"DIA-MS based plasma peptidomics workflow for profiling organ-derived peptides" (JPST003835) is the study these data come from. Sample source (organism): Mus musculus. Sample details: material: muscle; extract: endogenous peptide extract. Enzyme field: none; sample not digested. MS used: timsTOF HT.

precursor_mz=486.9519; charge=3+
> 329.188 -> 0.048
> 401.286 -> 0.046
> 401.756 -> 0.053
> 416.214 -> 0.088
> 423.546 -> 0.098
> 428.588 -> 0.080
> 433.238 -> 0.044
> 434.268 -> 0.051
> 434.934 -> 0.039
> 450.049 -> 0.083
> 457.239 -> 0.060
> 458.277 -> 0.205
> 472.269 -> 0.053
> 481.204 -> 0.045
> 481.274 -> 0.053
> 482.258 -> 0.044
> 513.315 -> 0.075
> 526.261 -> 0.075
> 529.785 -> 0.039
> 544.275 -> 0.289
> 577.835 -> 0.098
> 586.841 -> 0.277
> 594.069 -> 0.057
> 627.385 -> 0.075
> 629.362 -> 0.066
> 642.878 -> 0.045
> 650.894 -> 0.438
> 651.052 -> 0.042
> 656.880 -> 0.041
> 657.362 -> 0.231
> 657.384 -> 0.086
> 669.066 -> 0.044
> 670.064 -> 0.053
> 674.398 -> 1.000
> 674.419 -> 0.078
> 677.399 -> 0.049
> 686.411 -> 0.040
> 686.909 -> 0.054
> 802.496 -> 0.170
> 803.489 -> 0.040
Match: SAKEQIKWSLLR
Confidence: 99%
Chemical formula: C66H111N19O18 | Precursor mass error: -1.1 ppm | Matched intensity: 73% | Bonds covered: 9 of 11 | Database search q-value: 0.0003 | Source protein: Coatomer subunit zeta-1 (Copz1, P61924) | Protein's organism: Mus musculus
Annotated peaks: 329.188 (b6++) | 401.286 (y3) | 401.756 (y6++) | 416.214 (b4) | 434.268 (y10+++) | 457.239 (internal-AKEQ) | 481.274 (precursor-NH3+++) | 513.315 (y8-H2O++) | 526.261 (b5-H2O) | 529.785 (b9++) | 544.275 (b5) | 577.835 (y9-H2O++) | 586.841 (y9++) | 629.362 (a6) | 642.878 (b11++) | 650.894 (y10++) | 657.362 (b6) | 674.398 (y5) | 677.399 (y11-H2O++) | 686.411 (y11++) | 686.909 (y11++ isotope) | 802.496 (y6)